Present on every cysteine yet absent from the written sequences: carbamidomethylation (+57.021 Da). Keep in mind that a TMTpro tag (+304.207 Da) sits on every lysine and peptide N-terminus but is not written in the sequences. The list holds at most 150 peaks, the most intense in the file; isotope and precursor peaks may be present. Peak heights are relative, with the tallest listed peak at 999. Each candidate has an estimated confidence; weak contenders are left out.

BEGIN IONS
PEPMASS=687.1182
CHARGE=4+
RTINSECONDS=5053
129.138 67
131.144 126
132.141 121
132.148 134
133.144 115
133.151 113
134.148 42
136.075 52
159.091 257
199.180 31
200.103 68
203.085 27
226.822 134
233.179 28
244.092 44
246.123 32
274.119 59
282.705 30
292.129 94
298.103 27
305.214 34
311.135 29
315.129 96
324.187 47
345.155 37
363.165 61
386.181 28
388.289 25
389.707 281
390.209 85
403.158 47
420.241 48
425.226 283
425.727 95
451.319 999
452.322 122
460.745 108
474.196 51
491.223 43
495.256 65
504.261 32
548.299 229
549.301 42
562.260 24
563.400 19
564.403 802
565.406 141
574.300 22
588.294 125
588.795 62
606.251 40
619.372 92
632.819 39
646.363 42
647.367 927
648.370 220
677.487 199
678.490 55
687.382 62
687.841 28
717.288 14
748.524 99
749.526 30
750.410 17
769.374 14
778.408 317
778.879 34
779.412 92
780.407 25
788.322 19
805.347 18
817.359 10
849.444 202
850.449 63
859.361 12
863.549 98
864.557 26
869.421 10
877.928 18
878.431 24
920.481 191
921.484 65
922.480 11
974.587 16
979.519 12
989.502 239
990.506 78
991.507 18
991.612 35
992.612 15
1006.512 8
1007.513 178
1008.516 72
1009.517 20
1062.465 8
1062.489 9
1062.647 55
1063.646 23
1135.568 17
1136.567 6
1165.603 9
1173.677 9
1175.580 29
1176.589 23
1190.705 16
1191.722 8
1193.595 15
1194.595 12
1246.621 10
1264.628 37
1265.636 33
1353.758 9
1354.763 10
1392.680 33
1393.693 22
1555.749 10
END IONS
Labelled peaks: y(1) 451.32, y(2) 564.40, y(2)++ 282.71, y(3) 677.49, y(4) 748.52, y(5) 863.55, y(6) 991.61, y(7) 1062.65, y(8) 1190.71, y(9) 1353.76, b(1) 420.24, b(3) 548.30, b(4) 647.37, b(5) 778.41, b(6) 849.44, b(7) 920.48, b(8) 1007.51, b(9) 1193.60, b(10) 1264.63, b(11) 1392.68, b(12) 1555.75, y(6)-NH3 974.59, y(8)-NH3 1173.68, b(8)-H2O 989.50, b(9)-H2O 1175.58, b(10)-H2O 1246.62, a(4) 619.37, a(5) 750.41, a(8) 979.52, a(9) 1165.60, internal AQ 200.10, internal MA 203.09, internal QD 244.09, internal SW-CO 246.12, internal SW 274.12, internal QY 292.13, internal AQD 315.13, internal ASW 345.16, internal AQY 363.17, internal WAQ 386.18, internal AQYQ 491.22, immonium Y 136.08, immonium W 159.09, intact tag 305.21, tag reporter 129.14, tag reporter 131.14, tag reporter 132.14, tag reporter 132.15, tag reporter 133.14, tag reporter 133.15, tag reporter 134.15, y(1) 13C 452.32, b(3) 13C 549.30, y(2) 13C 565.41, b(4) 13C 648.37, y(3) 13C 678.49, y(4) 13C 749.53, b(5) 13C 779.41, b(6) 13C 850.45, y(5) 13C 864.56, b(7) 13C 921.48, b(7) 13C2 922.48, b(8)-H2O 13C 990.51, b(8)-H2O 13C2 991.51, y(6) 13C 992.61, b(8) 13C 1008.52, b(8) 13C2 1009.52, y(7) 13C 1063.65, b(9)-H2O 13C 1176.59, b(9) 13C 1194.60, b(10) 13C 1265.64, y(9) 13C 1354.76, b(11) 13C 1393.69
Proposed peptide: DAGVMAASWAQYQAQDALIK
How sure: 99%
Molecular formula: C110[13C]14H195N27[15N]4O36S; Calculated monoisotopic mass: 2744.4453 Da; Explained intensity: 79%; Bonds covered: 18 of 19; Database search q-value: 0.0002; Residues the ladder does not order: A2-G3

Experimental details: Digest: trypsin. Recorded on Orbitrap Fusion Lumos.